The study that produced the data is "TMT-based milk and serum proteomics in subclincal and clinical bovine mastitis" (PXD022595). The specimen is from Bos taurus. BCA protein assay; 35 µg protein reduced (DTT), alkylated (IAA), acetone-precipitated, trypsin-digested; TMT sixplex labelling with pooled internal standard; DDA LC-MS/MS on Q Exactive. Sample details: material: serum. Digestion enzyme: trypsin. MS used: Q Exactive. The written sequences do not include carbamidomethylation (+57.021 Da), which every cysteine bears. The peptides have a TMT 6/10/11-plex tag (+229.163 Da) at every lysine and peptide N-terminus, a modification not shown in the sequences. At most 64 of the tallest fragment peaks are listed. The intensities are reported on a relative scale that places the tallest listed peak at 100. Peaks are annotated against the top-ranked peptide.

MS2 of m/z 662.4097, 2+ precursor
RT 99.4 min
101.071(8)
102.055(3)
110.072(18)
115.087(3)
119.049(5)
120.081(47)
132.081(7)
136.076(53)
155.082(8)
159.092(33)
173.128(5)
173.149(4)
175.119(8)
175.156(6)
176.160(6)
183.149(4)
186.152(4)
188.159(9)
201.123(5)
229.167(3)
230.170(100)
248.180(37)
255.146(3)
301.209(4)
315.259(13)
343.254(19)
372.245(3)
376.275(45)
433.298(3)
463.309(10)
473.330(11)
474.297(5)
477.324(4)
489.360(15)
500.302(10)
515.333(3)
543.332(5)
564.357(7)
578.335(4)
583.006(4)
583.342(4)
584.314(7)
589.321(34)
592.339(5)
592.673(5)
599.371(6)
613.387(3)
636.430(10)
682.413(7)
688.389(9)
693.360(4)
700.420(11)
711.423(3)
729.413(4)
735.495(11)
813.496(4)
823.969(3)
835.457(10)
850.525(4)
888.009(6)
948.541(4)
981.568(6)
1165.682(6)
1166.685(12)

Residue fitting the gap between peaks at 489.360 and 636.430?
It works out to 147.070, which fits phenylalanine (F) (residue mass 147.068).

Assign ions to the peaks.
  376.28 y1 +K
  489.36 y2 +L
  636.43 y3 +F
  735.50 y4 +V
  850.53 y5 +N[Deamidated]
  981.57 y6 +M
  343.25 b1 +L
  474.30 b2 +M
  589.32 b3 +N[Deamidated]
  688.39 b4 +V
  835.46 b5 +F
  948.54 b6 +L
  315.26 a1
  120.08 immonium F
  230.17 tag ion

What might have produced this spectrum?
LMN[Deamidated]VFLK
P(correct): 99%

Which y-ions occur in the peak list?
y1, y2, y3, y4, y5 and y6.